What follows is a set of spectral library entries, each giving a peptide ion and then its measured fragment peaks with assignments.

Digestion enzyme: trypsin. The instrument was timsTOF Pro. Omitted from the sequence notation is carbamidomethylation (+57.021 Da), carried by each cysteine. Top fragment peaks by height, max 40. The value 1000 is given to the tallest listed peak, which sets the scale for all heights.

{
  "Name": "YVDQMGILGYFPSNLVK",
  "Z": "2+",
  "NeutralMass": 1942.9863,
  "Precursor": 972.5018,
  "mz": [244.094, 375.132, 485.168, 486.219, 504.231, 506.224, 517.245, 560.341, 561.264, 585.284, 612.285, 637.262, 657.390, 658.315, 677.259, 694.282, 705.414, 731.375, 732.329, 779.366, 789.344, 804.458, 804.494, 807.367, 850.450, 920.451, 967.523, 977.488, 1024.542, 1028.631, 1137.630, 1137.719, 1140.534, 1307.741, 1309.742, 1681.865, 1782.915, 1925.978, 1943.986, 2913.478],
  "abundance": [52, 59, 49, 72, 72, 77, 60, 66, 66, 93, 63, 157, 667, 55, 73, 158, 74, 69, 64, 65, 51, 540, 49, 549, 48, 382, 233, 62, 1000, 137, 362, 49, 101, 59, 51, 122, 84, 174, 788, 735],
  "annotation": ["DQ internal", "DQM internal", "", "", "", "b_4", "", "y_5", "", "", "", "b_5", "y_6", "", "b_6-NH3", "b_6", "", "", "", "", "", "y_7", "", "b_7", "", "b_8", "y_8", "", "y_9", "", "y_10", "", "b_10", "y_12", "", "y_15", "", "", "prec", ""]
}
Posterior probability: 99%